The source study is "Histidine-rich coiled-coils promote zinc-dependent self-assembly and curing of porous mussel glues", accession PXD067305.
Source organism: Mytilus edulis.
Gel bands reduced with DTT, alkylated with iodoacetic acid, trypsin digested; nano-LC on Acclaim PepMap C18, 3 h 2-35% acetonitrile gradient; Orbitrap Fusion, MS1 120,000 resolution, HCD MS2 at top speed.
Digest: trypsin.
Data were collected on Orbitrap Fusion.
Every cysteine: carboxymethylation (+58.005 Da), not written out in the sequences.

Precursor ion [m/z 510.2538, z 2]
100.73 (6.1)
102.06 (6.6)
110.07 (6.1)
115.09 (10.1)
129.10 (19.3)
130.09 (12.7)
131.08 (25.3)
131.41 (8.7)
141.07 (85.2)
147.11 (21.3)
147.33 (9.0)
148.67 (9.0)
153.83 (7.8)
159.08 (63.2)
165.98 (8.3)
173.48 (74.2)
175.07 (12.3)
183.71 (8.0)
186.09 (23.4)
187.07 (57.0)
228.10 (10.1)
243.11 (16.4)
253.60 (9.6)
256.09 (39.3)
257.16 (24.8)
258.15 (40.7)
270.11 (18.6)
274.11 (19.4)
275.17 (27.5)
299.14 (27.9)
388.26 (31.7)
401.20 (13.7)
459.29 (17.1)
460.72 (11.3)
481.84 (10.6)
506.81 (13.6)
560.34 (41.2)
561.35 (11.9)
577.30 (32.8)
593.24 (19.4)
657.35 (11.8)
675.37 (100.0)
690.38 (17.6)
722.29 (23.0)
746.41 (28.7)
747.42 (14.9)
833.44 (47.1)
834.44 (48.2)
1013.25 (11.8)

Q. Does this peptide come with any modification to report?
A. Negative.

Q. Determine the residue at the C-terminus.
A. Lysine, written K.

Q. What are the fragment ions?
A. 147.11 -> y1 | 275.17 -> y2 | 388.26 -> y3 | 459.29 -> y4 | 560.34 -> y5 | 675.37 -> y6 | 746.41 -> y7 | 833.44 -> y8 | 187.07 -> b2 | 274.11 -> b3 | 129.10 -> y1-H2O | 130.09 -> y1-NH3 | 257.16 -> y2-H2O | 258.15 -> y2-NH3 | 657.35 -> y6-H2O | 256.09 -> b3-H2O | 159.08 -> a2 | 401.20 -> int. DTAL

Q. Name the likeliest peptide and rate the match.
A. ADSADTALQK (secure, 99%)

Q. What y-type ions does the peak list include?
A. y1, y2, y3, y4, y5, y6, y7 and y8.